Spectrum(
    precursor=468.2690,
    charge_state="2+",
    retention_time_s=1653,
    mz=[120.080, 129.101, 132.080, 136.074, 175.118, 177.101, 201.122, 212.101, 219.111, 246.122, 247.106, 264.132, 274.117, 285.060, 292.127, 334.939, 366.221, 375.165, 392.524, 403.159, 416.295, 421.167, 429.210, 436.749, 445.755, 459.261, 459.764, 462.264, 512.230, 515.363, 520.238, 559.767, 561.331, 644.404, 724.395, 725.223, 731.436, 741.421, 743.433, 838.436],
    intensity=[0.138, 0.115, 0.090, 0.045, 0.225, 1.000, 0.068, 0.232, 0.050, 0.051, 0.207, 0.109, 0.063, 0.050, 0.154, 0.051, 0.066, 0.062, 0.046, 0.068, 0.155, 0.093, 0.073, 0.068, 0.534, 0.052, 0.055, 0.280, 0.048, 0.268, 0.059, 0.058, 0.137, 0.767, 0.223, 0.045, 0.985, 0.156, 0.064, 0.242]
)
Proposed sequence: [Carbamidomethyl]-FSEVLKR (80%) / none of these (20%)
Labelled peaks:
120.080	immonium F
175.118	y1
177.101	a1
264.132	a2
274.117	b2-H2O
292.127	b2
366.221	y6++
403.159	b3-H2O
416.295	y3
421.167	b3
459.261	precursor-H2O++
459.764	precursor-H2O++ 13C
515.363	y4
520.238	b4
644.404	y5
731.436	y6

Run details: Sample: Homo sapiens. Digestion of the proteins employed trypsin. The measurements used Orbitrap Fusion Lumos as the mass spectrometer and HCD for fragmentation.